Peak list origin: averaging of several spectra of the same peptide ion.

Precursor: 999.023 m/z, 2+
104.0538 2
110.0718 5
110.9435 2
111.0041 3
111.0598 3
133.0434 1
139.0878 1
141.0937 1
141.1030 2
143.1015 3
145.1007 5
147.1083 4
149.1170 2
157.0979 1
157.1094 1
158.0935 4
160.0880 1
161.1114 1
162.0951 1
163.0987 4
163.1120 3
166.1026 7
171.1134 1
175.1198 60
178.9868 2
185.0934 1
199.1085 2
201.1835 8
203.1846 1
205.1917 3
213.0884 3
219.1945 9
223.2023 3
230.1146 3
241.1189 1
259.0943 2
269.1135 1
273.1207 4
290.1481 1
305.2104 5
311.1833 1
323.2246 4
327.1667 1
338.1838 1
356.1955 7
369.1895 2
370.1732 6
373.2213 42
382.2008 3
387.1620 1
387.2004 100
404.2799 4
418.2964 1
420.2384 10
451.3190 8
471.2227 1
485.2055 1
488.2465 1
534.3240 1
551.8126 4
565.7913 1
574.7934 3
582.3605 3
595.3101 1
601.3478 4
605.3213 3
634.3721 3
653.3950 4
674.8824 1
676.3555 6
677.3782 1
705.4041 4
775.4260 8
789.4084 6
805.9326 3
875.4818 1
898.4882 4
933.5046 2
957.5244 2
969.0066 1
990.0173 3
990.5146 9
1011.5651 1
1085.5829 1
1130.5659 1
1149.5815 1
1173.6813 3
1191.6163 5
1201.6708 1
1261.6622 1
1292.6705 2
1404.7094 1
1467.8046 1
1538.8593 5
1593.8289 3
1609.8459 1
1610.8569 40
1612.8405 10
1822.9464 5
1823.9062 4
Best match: [iTRAQ8plex]-DREGIVQVFFDPDR (99%)
Molecular formula: C82[13C]7H137N24[15N]O27
Theoretical neutral mass: 1996.0321 Da
Intensity explained: 55%
Bonds covered: 9 of 13
Order not fixed by the main ion series: R2-E3, G4-I5, V6-Q7, F10-D11
Peaks accounted for:
  175.1198 y1 +R
  290.1481 y2 +D
  387.2004 y3 +P
  1292.6705 y11
  789.4084 y13++ +RE
  420.2384 b1 +[iTRAQ8plex]-D
  875.4818 b5
  551.8126 b7++ +VQ
  1201.6708 b8 +V
  601.3478 b8++
  674.8824 b9++ +F
  1610.8569 b11 +FD
  805.9326 b11++
  1822.9464 b13 +PD
  157.1094 y1-H2O
  158.0935 y1-NH3
  273.1207 y2-NH3
  369.1895 y3-H2O
  370.1732 y3-NH3
  485.2055 y4-NH3
  957.5244 b6-NH3
  1085.5829 b7-NH3
  1593.8289 b11-NH3
  1173.6813 a8
  990.0173 prec-H2O++
  990.5146 prec-NH3++
  171.1134 internal GI
  185.0934 internal DP-CO
  213.0884 internal DP
  305.2104 tag ion

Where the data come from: Sample organism: Escherichia coli. Frag. method: HCD.